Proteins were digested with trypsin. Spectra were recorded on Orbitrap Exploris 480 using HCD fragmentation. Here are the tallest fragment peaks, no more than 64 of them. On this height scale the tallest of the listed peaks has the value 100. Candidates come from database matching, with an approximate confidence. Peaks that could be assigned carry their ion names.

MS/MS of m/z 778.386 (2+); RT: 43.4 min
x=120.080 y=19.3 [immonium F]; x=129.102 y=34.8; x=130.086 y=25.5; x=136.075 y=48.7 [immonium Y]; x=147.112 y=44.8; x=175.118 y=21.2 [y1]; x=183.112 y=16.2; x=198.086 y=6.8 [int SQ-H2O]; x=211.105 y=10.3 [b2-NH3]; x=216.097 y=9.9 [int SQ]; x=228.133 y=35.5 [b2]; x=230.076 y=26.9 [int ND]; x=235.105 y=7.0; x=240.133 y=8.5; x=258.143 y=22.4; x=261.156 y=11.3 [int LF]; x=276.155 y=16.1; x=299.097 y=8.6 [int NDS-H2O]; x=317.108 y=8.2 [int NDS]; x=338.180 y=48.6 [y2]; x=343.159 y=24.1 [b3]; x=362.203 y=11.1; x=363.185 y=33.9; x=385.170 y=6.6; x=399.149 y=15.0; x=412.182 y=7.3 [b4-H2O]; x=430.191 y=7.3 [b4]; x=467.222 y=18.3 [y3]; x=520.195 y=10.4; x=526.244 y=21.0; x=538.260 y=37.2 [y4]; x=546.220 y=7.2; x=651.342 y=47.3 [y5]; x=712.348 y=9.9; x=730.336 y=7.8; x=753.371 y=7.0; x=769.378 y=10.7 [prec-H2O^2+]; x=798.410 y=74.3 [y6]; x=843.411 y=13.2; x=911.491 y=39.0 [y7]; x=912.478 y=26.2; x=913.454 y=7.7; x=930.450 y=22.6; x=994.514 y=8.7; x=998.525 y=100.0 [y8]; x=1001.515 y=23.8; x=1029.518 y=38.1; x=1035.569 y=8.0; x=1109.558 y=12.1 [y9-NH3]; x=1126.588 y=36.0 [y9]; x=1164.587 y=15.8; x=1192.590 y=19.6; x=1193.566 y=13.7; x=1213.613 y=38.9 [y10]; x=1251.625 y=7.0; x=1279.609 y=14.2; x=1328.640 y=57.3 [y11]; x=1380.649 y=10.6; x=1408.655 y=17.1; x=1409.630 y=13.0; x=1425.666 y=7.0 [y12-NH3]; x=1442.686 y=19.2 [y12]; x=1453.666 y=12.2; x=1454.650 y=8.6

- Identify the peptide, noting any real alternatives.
  INDSQSLFLAEYR (99%)

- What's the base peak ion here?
  The signal at m/z 998.525 corresponds to y8, namely the last 8 residues (SLFLAEYR), charge 1+.

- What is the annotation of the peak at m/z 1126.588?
  m/z 1126.588 = y9; the last 9 residues (QSLFLAEYR), charge 1+.

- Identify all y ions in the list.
  y1, y2, y3, y4, y5, y6, y7, y8, y9, y10, y11 and y12.

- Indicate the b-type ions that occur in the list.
  b2, b3 and b4.